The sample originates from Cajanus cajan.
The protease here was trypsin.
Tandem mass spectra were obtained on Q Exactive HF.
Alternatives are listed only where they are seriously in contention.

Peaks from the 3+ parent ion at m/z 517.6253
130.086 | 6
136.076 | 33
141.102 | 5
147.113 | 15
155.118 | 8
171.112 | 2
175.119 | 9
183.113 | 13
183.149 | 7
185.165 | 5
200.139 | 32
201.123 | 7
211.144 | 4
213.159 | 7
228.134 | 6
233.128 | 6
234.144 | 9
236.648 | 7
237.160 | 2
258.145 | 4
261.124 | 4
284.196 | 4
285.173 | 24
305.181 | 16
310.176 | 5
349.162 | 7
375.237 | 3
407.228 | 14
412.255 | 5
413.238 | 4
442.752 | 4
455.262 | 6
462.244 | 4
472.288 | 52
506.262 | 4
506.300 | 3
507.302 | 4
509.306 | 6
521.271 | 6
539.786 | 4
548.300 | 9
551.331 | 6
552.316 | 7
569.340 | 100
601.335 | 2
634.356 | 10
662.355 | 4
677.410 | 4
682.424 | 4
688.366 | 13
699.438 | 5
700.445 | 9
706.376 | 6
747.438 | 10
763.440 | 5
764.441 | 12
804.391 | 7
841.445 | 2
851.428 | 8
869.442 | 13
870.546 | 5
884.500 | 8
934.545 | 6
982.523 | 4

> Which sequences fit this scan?
KFETLSYLPPLSR, firm, 99%

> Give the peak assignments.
{"immonium Y": 136.076, "y1": 175.119, "internal LS-H2O": 183.113, "internal LP-CO": 183.149, "internal LS": 201.123, "internal LP": 211.144, "y4-NH3++": 228.134, "y4++": 236.648, "y5++": 285.173, "b5++": 310.176, "y3": 375.237, "y4-NH3": 455.262, "y4": 472.288, "b4": 506.262, "y5-H2O": 551.331, "y5-NH3": 552.316, "y5": 569.340, "b5-H2O": 601.335, "y6": 682.424, "b6-H2O": 688.366, "b6": 706.376, "a7": 841.445, "b7-H2O": 851.428, "b7": 869.442, "b8": 982.523}
Probable co-eluting peptide: NLLDPNHILNPYK [z=3] - y1 147.113, y3 407.228, y4 521.271, y5 634.356, y6 747.438, y7 884.500